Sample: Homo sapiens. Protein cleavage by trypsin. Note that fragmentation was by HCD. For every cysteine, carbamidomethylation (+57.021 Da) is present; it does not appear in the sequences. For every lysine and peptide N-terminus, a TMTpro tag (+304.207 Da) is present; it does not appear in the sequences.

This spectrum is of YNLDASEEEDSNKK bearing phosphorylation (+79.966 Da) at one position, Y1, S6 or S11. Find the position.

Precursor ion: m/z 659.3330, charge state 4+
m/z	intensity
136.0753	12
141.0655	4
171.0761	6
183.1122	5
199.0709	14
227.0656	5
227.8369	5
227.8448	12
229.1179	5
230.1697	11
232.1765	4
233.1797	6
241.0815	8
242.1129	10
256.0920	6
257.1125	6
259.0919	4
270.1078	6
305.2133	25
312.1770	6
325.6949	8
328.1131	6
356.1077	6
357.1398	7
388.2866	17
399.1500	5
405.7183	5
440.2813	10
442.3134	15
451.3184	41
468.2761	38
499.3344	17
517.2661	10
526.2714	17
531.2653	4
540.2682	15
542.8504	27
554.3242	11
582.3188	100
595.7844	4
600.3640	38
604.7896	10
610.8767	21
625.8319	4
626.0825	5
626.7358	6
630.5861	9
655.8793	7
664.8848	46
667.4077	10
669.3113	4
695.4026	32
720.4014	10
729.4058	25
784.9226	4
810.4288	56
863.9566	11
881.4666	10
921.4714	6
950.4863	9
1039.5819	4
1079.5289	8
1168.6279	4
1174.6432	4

The assignment to S6 agrees with b1 at 468.2761, b3 at 695.4026 and b4 at 810.4288, while the assignment to Y1 does not. Agreement with y4^2 at 542.8504, y5^2 at 600.3640 and y6^2 at 664.8848 is found for S6 but not for S11. The modification is located at S6, i.e. YNLDAS[+79.9663]EEEDSNKK.

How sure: near certain
Fragment matches:
  582.3188 b2
  810.4288 b4
  664.8848 y6^2
  451.3184 y1
  600.3640 y5^2
  468.2761 b1
  695.4026 b3
  542.8504 y4^2
  305.2133 whole tag
  729.4058 y7^2
  499.3344 y3^2
  442.3134 y2^2
  136.0753 imm(Y)
  554.3242 a2
  863.9566 y10-H3PO4^2
  667.4077 a3
  881.4666 b5
  720.4014 y7-H2O^2
  440.2813 a1
  950.4863 b6-H3PO4
  1079.5289 b7-H3PO4
  241.0815 internal EE-H2O
  655.8793 y6-H2O^2
  921.4714 y11-H3PO4^2
  229.1179 internal LD
  259.0919 internal EE
  784.9226 y8-H2O^2